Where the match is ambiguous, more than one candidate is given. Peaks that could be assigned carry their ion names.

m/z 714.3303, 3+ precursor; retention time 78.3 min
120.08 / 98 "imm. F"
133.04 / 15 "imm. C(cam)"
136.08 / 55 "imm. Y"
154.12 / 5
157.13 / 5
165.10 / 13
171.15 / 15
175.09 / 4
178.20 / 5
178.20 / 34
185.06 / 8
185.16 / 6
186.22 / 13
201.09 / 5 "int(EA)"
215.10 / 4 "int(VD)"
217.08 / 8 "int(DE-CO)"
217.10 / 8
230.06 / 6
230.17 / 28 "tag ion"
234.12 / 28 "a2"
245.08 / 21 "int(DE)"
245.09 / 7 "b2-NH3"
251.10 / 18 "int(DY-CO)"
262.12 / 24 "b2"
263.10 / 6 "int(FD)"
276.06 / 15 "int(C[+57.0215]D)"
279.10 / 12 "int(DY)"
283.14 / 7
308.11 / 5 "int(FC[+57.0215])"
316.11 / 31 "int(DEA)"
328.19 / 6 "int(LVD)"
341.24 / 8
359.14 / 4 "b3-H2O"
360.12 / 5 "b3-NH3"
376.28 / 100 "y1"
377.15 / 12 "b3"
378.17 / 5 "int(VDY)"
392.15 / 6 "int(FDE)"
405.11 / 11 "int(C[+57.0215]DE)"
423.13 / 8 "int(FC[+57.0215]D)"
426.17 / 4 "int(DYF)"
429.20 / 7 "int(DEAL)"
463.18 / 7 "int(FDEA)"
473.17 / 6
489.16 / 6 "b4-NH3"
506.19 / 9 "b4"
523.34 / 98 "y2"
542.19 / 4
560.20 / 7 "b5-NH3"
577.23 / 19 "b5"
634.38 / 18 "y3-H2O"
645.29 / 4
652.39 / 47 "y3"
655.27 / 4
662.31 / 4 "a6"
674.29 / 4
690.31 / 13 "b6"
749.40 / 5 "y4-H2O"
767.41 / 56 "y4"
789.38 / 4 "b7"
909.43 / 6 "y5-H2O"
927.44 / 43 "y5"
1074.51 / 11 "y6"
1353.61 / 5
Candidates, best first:
- NFDEALVDYFC[+57.0215]DEFK[+229.1629] - confident, 99%
Formula: C95[13C]4H138N19[15N]O31S
Monoisotopic mass: 2139.9662 Da
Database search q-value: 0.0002
Taxon: Mus musculus
Neutral mass: 2139.969 Da
Stretches of unproven order: N1-F2, D8-Y9

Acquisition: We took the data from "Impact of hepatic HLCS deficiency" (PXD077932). This sample is of Mus musculus origin. Conditions of this sample: run type: fraction series; material: liver; genotype: Hlcs floxed; time: 24 h fasted; tmt mix: eGFP-injected control and iCre-injected Hlcs liver knockout; fraction: 19. Enzymatic digestion was performed using trypsin. MS2 spectra: HCD, acquired on Orbitrap Fusion Lumos.